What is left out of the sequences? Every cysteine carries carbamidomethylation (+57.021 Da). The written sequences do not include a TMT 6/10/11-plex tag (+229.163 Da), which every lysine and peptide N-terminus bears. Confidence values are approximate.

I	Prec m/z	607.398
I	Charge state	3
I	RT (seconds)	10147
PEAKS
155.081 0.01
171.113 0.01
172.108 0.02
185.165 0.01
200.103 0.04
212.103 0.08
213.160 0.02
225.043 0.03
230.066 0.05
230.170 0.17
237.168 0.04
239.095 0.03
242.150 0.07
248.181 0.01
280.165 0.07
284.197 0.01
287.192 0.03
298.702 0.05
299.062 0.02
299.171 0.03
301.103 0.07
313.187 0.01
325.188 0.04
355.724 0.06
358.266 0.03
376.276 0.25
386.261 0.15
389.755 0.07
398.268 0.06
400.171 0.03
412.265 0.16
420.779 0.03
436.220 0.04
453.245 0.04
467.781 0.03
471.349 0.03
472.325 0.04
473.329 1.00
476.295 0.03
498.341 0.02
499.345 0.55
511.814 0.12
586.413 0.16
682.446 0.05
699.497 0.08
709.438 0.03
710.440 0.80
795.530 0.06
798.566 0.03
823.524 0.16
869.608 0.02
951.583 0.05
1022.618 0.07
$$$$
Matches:
1. GVLPNIQAVLLPK - secure
Modifications: only the fixed ones
Theoretical neutral mass: 1819.1701 Da
Bonds covered: 11 of 12
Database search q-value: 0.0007
Order not fixed by the main ion series: P4-N5
Assignments: 473.33 is y2; 710.44 is b5; 499.35 is b3; 376.28 is y1; 230.17 is cleaved tag; 823.52 is b6; 586.41 is y3; 386.26 is b2; 212.10 is int(PN); 699.50 is y4; 242.15 is int(IQ); 1022.62 is b8; 795.53 is a6; 682.45 is a5; 951.58 is b7; 325.19 is int(LPN); 453.25 is int(PNIQ); 200.10 is int(QA); 237.17 is y2(2+); 358.27 is a2; 471.35 is a3; 798.57 is y5; 299.17 is int(QAV); 287.19 is b1; 172.11 is int(QA-CO); 869.61 is y6; 213.16 is int(VL); 171.11 is int(AV); 185.17 is int(VL-CO); 284.20 is int(AVL); 313.19 is int(IQA)

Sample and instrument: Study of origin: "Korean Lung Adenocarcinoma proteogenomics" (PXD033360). Organism of origin: Homo sapiens. Experimental condition: material: lung tissue; clinical group: never-smoker lung adenocarcinoma without EGFR or ALK alteration; extract: tryptic peptides, high-pH reversed-phase fraction, global proteome; fraction: 6. The digesting enzyme was trypsin. Spectra from Q Exactive, fragmentation method HCD.